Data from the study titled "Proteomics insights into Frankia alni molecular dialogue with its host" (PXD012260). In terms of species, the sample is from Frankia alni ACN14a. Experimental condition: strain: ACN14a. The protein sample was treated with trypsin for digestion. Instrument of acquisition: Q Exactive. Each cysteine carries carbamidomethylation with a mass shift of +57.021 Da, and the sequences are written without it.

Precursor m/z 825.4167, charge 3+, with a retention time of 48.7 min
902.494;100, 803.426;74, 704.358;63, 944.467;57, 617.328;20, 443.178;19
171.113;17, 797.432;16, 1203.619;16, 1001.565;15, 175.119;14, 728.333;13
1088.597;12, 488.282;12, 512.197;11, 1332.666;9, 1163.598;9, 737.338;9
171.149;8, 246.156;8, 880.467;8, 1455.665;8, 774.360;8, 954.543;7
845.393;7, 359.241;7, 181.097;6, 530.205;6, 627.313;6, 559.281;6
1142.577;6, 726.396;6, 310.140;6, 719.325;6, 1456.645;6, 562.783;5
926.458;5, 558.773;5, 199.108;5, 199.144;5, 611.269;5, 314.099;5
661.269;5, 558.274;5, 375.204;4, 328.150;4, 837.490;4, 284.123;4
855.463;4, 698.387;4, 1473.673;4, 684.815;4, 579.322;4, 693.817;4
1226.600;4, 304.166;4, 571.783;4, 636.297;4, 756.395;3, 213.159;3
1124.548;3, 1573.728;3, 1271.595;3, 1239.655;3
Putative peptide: VALGTHFAM[+15.9949]PTEDSVVVSEELAR, almost certain, 99%
PTMs: oxidation on M9 | Formula: C107H172N28O37S | Monoisotopic mass: 2473.2159 Da | Mass error: +5.0 ppm | Bonds covered: 17 of 22 | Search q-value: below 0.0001 | Protein match: Glutamate-1-semialdehyde aminotransferase (Aminomutase), PLP-dependent (FRAAL6024, Q0RD26) | Position in protein: 110-132 | Observed mass: 2473.228 Da
Fragment assignments:
| m/z | ion |
|---|---|
| 171.113 | b2 |
| 171.149 | int VV-CO |
| 175.119 | y1 |
| 181.097 | int PT-H2O |
| 199.108 | int PT |
| 199.144 | int VV |
| 246.156 | y2 |
| 310.140 | int PTE-H2O |
| 328.150 | int PTE |
| 359.241 | y3 |
| 443.178 | int PTED |
| 488.282 | y4 |
| 562.783 | b11-H2O++ |
| 571.783 | b11++ |
| 579.322 | b6 |
| 617.328 | y5 |
| 684.815 | b13-H2O++ |
| 693.817 | b13++ |
| 704.358 | y6 |
| 726.396 | b7 |
| 728.333 | b14-H2O++ |
| 737.338 | b14++ |
| 797.432 | b8 |
| 803.426 | y7 |
| 880.467 | b9-CH4SO |
| 902.494 | y8 |
| 926.458 | b9-H2O |
| 944.467 | b9 |
| 1001.565 | y9 |
| 1088.597 | y10 |
| 1124.548 | b11-H2O |
| 1142.577 | b11 |
| 1203.619 | y11 |
| 1332.666 | y12 |
| 1455.665 | b14-H2O |
| 1473.673 | b14 |